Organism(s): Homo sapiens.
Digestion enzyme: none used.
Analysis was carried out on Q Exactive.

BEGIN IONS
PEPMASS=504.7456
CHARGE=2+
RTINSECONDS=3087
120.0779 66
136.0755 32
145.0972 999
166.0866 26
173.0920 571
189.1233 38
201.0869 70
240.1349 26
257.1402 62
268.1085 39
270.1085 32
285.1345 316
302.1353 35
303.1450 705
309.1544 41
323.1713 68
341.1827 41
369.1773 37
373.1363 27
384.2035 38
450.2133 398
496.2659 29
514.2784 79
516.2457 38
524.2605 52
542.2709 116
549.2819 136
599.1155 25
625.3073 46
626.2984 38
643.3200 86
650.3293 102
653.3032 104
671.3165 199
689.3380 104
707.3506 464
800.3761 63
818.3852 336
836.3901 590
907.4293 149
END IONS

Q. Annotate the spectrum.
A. 166.0866 = y1; 303.1450 = y2; 450.2133 = y3; 549.2819 = y4; 650.3293 = y5; 707.3506 = y6; 836.3901 = y7; 907.4293 = y8; 173.0920 = b2; 302.1353 = b3; 285.1345 = y2-H2O; 689.3380 = y6-H2O; 818.3852 = y7-H2O; 145.0972 = a2; 201.0869 = internal-AE; 384.2035 = internal-VFH

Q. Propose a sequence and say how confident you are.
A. TAEGTVFHF
Conf.: high, 99%

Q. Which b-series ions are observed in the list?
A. b2 and b3.

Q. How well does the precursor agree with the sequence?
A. Calc. m/z 504.7429, error +5.4 ppm.

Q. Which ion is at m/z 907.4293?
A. m/z 907.4293: y8, the last 8 residues (AEGTVFHF), charge 1+.

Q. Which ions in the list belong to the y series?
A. y1, y2, y3, y4, y5, y6, y7 and y8.